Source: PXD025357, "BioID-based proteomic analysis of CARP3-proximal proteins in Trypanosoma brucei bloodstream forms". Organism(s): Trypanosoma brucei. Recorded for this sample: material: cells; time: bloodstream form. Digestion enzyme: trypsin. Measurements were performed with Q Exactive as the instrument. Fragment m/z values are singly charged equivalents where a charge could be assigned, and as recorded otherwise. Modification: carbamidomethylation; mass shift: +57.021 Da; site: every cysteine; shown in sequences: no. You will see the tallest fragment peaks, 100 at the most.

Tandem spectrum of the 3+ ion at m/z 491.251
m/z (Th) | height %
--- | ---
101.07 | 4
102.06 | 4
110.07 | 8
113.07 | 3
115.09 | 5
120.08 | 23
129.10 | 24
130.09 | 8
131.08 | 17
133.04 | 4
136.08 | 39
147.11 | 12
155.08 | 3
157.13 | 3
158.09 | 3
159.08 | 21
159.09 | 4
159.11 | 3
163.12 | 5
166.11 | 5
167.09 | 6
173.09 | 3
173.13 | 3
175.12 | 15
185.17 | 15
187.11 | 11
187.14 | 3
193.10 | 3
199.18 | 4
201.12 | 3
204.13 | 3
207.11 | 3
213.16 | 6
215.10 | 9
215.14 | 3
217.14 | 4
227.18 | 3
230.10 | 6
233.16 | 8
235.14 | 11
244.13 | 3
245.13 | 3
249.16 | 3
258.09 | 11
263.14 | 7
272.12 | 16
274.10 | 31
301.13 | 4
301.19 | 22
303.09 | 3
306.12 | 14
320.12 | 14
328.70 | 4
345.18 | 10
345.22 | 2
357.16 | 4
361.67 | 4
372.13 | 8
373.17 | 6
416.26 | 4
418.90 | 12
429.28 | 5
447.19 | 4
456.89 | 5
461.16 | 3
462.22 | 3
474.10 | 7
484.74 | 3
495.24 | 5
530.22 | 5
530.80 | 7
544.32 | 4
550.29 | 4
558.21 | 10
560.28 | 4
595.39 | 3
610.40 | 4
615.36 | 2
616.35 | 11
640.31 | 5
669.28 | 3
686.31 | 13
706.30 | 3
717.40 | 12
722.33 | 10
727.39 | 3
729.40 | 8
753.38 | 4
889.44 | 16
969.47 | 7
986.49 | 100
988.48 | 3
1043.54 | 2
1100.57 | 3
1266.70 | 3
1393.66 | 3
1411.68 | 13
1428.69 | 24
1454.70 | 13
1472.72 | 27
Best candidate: TGDVIPCNWKPGK
P(correct): 99%
PTMs: only the fixed ones
Formula: C65H102N18O19S
Intensity explained: 41%
Bond coverage: 11 of 12
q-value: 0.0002
Taxon: Trypanosoma brucei
Residues whose order the peaks leave open: T1-G2
Fragment assignments: 129.10 [y1-H2O]; 130.09 [y1-NH3]; 131.08 [a2]; 133.04 [immonium C(cam)]; 147.11 [y1]; 159.08 [b2]; 159.09 [immonium W]; 187.11 [y2-NH3]; 204.13 [y2]; 272.12 [GDV internal]; 274.10 [b3]; 301.19 [y3]; 345.18 [a4]; 372.13 [PCN internal]; 373.17 [b4]; 429.28 [y4]; 461.16 [CNW internal]; 550.29 [y9++]; 558.21 [PCNW internal]; 615.36 [y5]; 686.31 [PCNWK internal]; 729.40 [y6]; 889.44 [y7]; 986.49 [y8]